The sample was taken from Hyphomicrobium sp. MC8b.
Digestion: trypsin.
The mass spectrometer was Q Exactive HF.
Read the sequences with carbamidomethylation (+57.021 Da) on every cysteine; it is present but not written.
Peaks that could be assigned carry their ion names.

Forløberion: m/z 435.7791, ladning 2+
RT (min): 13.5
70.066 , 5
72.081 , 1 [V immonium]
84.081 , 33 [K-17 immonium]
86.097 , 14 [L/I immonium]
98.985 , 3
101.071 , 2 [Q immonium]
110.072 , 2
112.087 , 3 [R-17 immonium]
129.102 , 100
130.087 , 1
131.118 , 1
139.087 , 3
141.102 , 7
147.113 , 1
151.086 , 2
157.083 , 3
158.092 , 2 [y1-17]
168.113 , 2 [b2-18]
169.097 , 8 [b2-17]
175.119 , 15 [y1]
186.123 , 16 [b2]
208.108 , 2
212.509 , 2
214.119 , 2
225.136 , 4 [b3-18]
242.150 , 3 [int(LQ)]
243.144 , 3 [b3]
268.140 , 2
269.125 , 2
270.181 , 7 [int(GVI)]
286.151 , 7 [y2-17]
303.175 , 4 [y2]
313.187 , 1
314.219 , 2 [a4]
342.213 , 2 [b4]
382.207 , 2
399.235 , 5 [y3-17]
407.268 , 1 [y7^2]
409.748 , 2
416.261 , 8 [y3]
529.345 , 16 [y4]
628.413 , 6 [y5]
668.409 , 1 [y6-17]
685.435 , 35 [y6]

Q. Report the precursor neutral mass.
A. From (m/z − 1.00728) × 2 we get 869.544 Da.

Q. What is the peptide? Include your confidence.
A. GKGVILQR (99%)

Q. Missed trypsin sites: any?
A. Number missed: 1, directly after K2.

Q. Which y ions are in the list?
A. y1, y2, y3, y4, y5, y6 and y7.

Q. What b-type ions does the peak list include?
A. b2, b3 and b4.